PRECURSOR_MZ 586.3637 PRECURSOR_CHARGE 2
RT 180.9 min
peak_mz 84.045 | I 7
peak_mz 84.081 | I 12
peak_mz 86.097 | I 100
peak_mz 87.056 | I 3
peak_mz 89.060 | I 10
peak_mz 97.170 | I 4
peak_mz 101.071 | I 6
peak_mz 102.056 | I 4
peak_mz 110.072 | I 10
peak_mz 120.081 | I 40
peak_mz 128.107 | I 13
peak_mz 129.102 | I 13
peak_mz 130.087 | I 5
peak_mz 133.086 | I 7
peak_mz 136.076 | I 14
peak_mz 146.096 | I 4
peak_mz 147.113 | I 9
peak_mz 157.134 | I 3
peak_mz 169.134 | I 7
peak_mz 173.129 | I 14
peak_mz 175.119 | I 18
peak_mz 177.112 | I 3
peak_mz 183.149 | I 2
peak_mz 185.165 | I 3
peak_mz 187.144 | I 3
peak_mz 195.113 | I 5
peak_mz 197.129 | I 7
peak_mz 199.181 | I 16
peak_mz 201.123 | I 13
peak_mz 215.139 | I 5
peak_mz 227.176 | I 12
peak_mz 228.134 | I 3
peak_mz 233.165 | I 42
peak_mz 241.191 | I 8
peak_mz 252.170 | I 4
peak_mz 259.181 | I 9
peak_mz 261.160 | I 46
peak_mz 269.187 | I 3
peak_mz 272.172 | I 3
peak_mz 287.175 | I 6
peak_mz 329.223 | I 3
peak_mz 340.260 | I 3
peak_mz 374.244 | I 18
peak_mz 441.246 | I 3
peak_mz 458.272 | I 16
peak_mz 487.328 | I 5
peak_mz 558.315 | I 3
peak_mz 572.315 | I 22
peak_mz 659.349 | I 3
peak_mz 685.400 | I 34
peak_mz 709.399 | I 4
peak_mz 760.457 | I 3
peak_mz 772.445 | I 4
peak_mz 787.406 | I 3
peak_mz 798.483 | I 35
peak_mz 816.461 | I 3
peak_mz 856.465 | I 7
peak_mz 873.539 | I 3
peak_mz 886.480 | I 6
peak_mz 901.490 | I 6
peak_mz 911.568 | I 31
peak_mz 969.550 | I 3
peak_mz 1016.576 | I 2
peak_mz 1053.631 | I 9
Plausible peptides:
#1 FLILLNPSVR (high)
PTMs: none; Molecular formula: C56H94N14O13; Theoretical neutral mass: 1170.7125 Da; Precursor mass error: +0.3 ppm; Share of listed intensity explained: 62%; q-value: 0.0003; Source protein: Nuclear hormone receptor FTZ-F1 (ftz-f1, P33244); Taxon: Drosophila melanogaster; Order not shown by the fragments: F1-L2, P7-V9
Marked peaks:
- 86.10: immonium L/I
- 87.06: immonium N
- 120.08: immonium F
- 175.12: y1
- 199.18: internal LI-CO
- 227.18: internal LI
- 228.13: internal LN
- 233.17: a2
- 261.16: b2
- 340.26: internal LIL
- 374.24: b3
- 441.25: y4-NH3
- 458.27: y4
- 487.33: b4
- 572.32: y5
- 685.40: y6
- 798.48: y7
- 911.57: y8

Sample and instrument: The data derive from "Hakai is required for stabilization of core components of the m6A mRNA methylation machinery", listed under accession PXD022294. The sample was taken from Drosophila melanogaster. Sample conditions: strain: S2R+; material: cells; genotype: control knockdown (lacZ dsRNA). Protein digestion was performed with trypsin. MS instrument: Q Exactive Plus | fragmentation: HCD.